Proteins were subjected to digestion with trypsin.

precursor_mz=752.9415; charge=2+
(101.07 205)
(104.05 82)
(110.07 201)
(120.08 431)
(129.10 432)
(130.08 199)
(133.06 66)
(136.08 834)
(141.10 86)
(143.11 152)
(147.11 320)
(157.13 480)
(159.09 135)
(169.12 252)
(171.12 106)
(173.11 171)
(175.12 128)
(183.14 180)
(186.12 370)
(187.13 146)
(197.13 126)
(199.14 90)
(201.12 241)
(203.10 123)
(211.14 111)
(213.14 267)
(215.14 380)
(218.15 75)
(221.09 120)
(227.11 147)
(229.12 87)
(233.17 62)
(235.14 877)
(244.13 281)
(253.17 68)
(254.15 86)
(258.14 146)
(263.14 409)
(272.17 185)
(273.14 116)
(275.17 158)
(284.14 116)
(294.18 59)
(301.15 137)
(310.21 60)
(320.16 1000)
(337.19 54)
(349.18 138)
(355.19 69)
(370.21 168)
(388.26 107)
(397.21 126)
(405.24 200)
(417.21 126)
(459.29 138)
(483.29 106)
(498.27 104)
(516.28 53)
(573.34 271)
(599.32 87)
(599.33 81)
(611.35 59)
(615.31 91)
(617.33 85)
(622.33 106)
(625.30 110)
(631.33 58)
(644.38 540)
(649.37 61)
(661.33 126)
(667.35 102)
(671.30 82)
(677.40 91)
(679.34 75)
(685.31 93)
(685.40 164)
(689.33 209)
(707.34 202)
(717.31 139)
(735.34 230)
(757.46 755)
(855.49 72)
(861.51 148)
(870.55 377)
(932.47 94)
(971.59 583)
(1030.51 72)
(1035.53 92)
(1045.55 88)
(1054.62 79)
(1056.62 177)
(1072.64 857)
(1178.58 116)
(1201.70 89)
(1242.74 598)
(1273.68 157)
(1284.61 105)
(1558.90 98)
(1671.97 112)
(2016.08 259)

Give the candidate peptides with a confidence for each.
VYGLTTILANAIQK (firm)

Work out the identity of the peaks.
| m/z | ion |
|---|---|
| 101.07 | Q immonium |
| 136.08 | Y immonium |
| 235.14 | a(2) |
| 263.14 | b(2) |
| 275.17 | y(2) |
| 320.16 | b(3) |
| 370.21 | int(LANA) |
| 388.26 | y(3) |
| 459.29 | y(4) |
| 516.28 | b(5)-H2O |
| 573.34 | y(5) |
| 617.33 | b(6)-H2O |
| 644.38 | y(6) |
| 757.46 | y(7) |
| 861.51 | b(8) |
| 870.55 | y(8) |
| 971.59 | y(9) |
| 1054.62 | y(10)-H2O |
| 1072.64 | y(10) |
| 1242.74 | y(12) |

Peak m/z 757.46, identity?
Assignment for m/z 757.46: y(7), i.e. the last 7 residues (LANAIQK), charge 1+.

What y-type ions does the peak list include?
y2, y3, y4, y5, y6, y7, y8, y9, y10 and y12.

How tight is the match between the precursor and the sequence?
The theoretical m/z is 752.9403, which gives an error of +1.6 ppm.

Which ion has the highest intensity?
Ion b(3) is the peak at m/z 320.16: the first 3 residues (VYG), charge 1+.